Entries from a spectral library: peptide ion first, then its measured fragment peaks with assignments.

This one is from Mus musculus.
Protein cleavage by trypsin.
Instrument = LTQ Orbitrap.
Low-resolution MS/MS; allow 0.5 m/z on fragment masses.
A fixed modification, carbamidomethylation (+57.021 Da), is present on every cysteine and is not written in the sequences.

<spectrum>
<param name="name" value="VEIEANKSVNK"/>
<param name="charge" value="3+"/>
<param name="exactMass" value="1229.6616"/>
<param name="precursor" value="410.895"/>
<mz>129.08 138.06 147.14 166.29 175.23 183.09 184.20 201.15 202.23 204.17 211.76 212.48 228.24 229.05 229.99 243.21 261.25 275.10 285.07 297.10 298.30 324.28 327.23 337.35 340.55 342.38 346.41 360.20 362.07 365.18 367.35 369.08 374.52 381.57 385.24 385.89 388.22 389.29 392.18 393.15 394.12 400.89 401.84 404.40 428.75 436.97 445.48 447.45 471.32 493.61 501.82 502.44 503.07 529.46 550.56 555.24 557.62 564.88 566.58 567.61 616.52 664.58 673.58 754.46</mz>
<relInt>2 2 1 1 2 10 2 66 6 2 2 2 2 84 8 3 2 2 2 2 1 2 3 2 3 2 2 3 3 2 4 13 1 4 2 2 1 2 5 12 3 5 4 2 1 2 2 9 3 3 100 12 7 1 2 2 8 1 22 2 2 2 3 2</relInt>
<label>"" "" "" "" "" "" "" "a2+" "" "" "" "" "" "b2+" "" "y2-H2O+" "y2+" "" "" "" "" "" "" "" "" "" "" "y3+" "" "" "" "" "" "" "" "" "" "" "" "b7++" "" "" "" "" "" "" "y8++" "y4+" "b4+" "" "y9++" "" "" "" "" "" "" "" "y10++" "" "" "" "" ""</label>
</spectrum>
Match confidence: firm

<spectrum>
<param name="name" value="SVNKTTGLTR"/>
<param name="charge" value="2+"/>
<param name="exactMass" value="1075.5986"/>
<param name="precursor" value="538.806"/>
<mz>159.10 175.22 187.20 209.09 225.03 226.16 227.32 242.98 276.10 281.01 282.03 283.02 284.18 299.16 300.15 301.01 341.06 344.12 381.37 382.37 391.00 411.16 412.38 417.31 429.38 437.76 445.21 446.25 447.35 468.38 478.38 479.39 482.03 486.82 490.54 494.29 495.12 496.19 503.39 504.29 505.11 506.09 507.09 512.20 513.28 520.29 521.18 522.38 529.67 530.64 547.38 548.35 613.49 630.47 631.51 648.41 649.43 650.17 776.49 777.55 874.73 890.57 891.70 903.78</mz>
<relInt>14 7 8 7 4 29 4 26 6 23 15 30 13 3 9 14 3 4 4 11 4 5 5 4 12 5 4 34 7 5 21 11 4 3 4 7 4 7 5 8 54 31 4 8 6 60 71 14 13 15 33 12 5 17 8 100 33 4 19 10 3 27 25 4</relInt>
<label>"a2+" "y1+" "b2+" "" "" "" "" "" "y2+" "" "" "" "" "" "" "" "" "" "" "" "" "" "" "" "b4+" "" "" "y4+" "y4+ isotope" "" "" "" "" "" "" "" "" "" "" "" "" "" "" "" "" "" "" "" "precursor-H2O++" "" "y5+" "y5+ isotope" "b6-H2O+" "y6-H2O+" "" "y6+" "y6+ isotope" "" "y7+" "y7+ isotope" "" "y8+" "" ""</label>
</spectrum>
Match confidence: firm

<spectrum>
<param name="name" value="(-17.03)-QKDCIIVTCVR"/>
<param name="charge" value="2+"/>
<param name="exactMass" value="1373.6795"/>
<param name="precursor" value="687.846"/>
<mz>274.20 298.41 343.10 344.12 353.16 355.09 389.20 395.33 401.40 430.15 432.09 434.17 435.27 452.44 498.19 502.30 512.49 514.24 515.21 518.42 535.25 536.57 539.49 568.40 584.41 599.62 600.26 601.34 610.22 616.36 618.27 625.38 628.13 629.14 634.34 635.40 642.38 643.34 644.40 650.47 668.45 669.30 670.20 671.30 672.01 678.90 696.62 713.38 727.48 729.68 741.37 742.50 747.45 748.42 749.30 823.54 840.48 841.65 860.52 941.67 1020.50 1021.77 1135.78 1200.67</mz>
<relInt>5 5 5 6 5 10 8 5 5 6 7 20 6 4 5 6 4 4 11 4 91 24 5 5 5 7 17 10 6 5 5 5 23 10 100 31 8 10 9 4 4 18 29 9 7 6 5 10 7 4 26 10 100 18 5 4 13 12 13 5 9 5 14 5</relInt>
<label>"y2+" "" "" "" "" "b3+" "" "" "" "" "" "y3+" "y3+ isotope" "" "b4-NH3+" "" "" "" "b4+" "" "y4+" "" "" "y9++" "" "" "a5+" "" "b5-H2O+" "y5-H2O+" "" "" "" "" "y5+" "y5+ isotope" "" "" "" "" "" "" "" "" "" "precursor-H2O++" "" "a6+" "" "" "b6+" "b6+ isotope" "y6+" "y6+ isotope" "" "" "b7+" "" "y7+" "" "y8+" "" "" "b10+"</label>
</spectrum>
Match confidence: firm

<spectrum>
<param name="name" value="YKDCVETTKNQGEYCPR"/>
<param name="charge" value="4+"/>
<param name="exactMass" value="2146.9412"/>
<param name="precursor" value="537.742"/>
<mz>272.11 275.27 281.00 282.16 282.97 297.16 298.95 300.02 301.11 319.58 320.40 326.07 327.06 352.41 363.16 384.73 398.88 417.11 422.83 424.35 432.21 433.20 434.18 435.20 446.68 449.26 463.40 466.25 467.22 470.73 481.89 492.12 493.17 494.41 495.44 502.36 503.33 504.12 505.08 508.32 509.37 510.42 513.55 519.29 520.21 521.12 528.64 529.65 547.40 557.27 595.30 596.50 626.95 659.46 661.41 666.24 677.39 678.12 724.61 742.07 742.75 768.53 769.42 891.70</mz>
<relInt>15 6 34 28 47 6 8 9 15 23 7 8 7 7 8 10 9 12 11 14 24 7 10 8 7 8 10 11 7 7 9 9 9 17 7 8 8 23 100 9 29 13 8 29 68 92 13 24 7 9 85 29 7 8 11 22 15 22 10 17 10 9 8 7</relInt>
<label>"y2+" "" "" "" "" "" "" "" "" "" "" "" "" "" "" "" "" "" "" "" "y3+" "y3+ isotope" "" "" "" "" "" "" "" "" "" "" "" "" "" "" "" "" "" "" "" "" "" "" "" "" "" "" "" "" "y4+" "" "y10++" "" "" "b5+" "y11++" "" "" "y12++" "" "" "" ""</label>
</spectrum>
Match confidence: firm